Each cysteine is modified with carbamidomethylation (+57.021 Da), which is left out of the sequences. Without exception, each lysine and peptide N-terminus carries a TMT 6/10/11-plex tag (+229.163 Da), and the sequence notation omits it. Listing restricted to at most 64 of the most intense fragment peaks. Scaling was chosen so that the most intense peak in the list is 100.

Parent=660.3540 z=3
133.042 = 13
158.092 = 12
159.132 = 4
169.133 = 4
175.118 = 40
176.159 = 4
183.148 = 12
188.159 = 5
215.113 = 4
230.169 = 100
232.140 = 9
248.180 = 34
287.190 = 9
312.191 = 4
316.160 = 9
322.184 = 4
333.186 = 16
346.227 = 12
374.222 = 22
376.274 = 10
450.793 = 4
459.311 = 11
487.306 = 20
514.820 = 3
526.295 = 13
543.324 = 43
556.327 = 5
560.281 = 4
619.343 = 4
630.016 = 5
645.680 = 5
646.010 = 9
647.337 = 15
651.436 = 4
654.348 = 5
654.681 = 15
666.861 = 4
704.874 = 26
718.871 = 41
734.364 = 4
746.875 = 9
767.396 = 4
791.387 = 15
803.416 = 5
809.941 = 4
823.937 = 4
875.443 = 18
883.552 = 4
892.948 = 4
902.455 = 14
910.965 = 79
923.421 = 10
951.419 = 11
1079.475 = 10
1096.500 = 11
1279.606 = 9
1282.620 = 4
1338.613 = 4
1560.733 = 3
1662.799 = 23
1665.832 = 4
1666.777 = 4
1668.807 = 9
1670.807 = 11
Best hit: GSLCSGCQKPITGR (99%)
Modified residues: only the fixed ones
Formula: C76[13C]8H145N23[15N]2O25S2
Theoretical neutral mass: 1978.0494 Da
Protein: Paxillin (PXN, P49023)
Position in protein: 532-545
Precursor neutral mass: 1978.040 Da
Residues the ladder does not order: none
Interpreted peaks:
immonium C(cam)	133.04
y1-NH3	158.09
y1	175.12
y2-NH3	215.11
intact tag	230.17
y2	232.14
b1	287.19
internal-PIT	312.19
y3-NH3	316.16
y3	333.19
a2	346.23
b2	374.22
y6²⁺	450.79
a3	459.31
b3	487.31
y7²⁺	514.82
y5-NH3	526.30
y5	543.32
a4	619.34
b4	647.34
precursor-H2O³⁺	654.35
precursor-NH3³⁺	654.68
y10²⁺	666.86
b9²⁺	718.87
b5	734.36
y11²⁺	746.88
b10²⁺	767.40
b6	791.39
y12²⁺	803.42
b11²⁺	823.94
y6-NH3	883.55
a7	923.42
b7	951.42
b8	1079.48

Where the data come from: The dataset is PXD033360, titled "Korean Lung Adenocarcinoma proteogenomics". Biological source: Homo sapiens. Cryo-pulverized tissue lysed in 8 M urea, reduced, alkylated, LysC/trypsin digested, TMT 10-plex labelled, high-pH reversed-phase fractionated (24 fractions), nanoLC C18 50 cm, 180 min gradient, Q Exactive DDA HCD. Proteins were proteolysed with trypsin. Instrument used: Q Exactive. Fragmentation used: HCD.